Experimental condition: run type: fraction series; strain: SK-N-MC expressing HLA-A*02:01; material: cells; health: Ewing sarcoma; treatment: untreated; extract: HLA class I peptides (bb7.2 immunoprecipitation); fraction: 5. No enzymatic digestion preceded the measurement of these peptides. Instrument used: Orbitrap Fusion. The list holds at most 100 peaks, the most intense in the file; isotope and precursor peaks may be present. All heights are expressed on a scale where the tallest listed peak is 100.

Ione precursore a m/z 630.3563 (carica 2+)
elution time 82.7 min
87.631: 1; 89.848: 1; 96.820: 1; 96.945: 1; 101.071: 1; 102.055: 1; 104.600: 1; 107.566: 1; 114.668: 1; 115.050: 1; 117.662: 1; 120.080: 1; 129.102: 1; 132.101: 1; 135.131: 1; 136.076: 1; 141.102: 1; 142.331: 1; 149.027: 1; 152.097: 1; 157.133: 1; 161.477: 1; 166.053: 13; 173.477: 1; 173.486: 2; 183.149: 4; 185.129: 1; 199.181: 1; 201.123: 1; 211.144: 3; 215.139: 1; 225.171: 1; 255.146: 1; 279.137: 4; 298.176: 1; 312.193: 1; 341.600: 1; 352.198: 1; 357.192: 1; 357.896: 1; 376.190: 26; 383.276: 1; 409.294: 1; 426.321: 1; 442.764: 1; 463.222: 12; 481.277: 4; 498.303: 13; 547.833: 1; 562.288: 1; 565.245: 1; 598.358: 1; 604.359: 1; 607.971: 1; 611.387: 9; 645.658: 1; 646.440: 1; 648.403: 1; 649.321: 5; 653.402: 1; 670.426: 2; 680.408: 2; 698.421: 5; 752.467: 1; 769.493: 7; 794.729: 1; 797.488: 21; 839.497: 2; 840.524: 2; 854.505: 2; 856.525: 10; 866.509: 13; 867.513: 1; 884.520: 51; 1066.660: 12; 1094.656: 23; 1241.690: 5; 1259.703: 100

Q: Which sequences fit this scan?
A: RLLDISVSPLM(+15.99) (high, 99%)

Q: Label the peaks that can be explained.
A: 166.053 = y1, 279.137 = y2, 376.190 = y3, 463.222 = y4, 562.288 = y5, 649.321 = y6, 383.276 = b3, 498.303 = b4, 611.387 = b5, 698.421 = b6, 797.488 = b7, 884.520 = b8, 442.764 = b8(2+), 1094.656 = b10, 547.833 = b10(2+), 102.055 = y1-CH4SO, 215.139 = y2-CH4SO, 312.193 = y3-CH4SO, 481.277 = b4-NH3, 680.408 = b6-H2O, 866.509 = b8-H2O, 670.426 = a6, 769.493 = a7, 856.525 = a8, 1066.660 = a10, 598.358 = prec-CH4SO(2+), 1259.703 = prec, 183.149 = internal PL-CO, 201.123 = internal IS, 211.144 = internal PL, 298.176 = internal SPL, 867.513 = b8-H2O 13C

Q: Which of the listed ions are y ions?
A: y1, y2, y3, y4, y5 and y6.

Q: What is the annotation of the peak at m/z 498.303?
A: Peak at m/z 498.303, assigned b4: the first 4 residues (RLLD), charge 1+.

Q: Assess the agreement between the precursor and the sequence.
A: The calculated value is m/z 630.3550, and the resulting error is +2.0 ppm.